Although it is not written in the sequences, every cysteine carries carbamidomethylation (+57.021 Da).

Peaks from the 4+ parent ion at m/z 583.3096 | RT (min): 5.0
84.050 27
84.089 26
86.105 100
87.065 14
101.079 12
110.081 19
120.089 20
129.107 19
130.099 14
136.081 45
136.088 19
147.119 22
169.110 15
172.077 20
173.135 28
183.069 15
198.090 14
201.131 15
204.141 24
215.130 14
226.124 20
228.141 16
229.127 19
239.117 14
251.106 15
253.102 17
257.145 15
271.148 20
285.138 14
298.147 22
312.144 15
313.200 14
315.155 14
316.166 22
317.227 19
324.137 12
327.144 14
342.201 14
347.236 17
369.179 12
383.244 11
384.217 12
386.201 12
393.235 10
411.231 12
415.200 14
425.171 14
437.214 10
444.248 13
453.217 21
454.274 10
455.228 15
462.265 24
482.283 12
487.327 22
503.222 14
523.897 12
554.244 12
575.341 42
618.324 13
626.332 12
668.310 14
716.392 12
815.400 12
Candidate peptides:
* VSLHFTHSINDIDYLLDSLK - uncertain, 60%
Observed mass: 2329.209 Da
Assignments: y4 at 462.265 | y5 +L at 575.341 | b8²⁺ at 455.228 | y4-H2O at 444.248

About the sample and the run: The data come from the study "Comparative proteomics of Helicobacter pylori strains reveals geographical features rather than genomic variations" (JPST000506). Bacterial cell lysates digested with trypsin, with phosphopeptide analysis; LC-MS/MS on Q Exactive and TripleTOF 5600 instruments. Sample conditions: organism: Helicobacter pylori. Digestion of the proteins employed trypsin.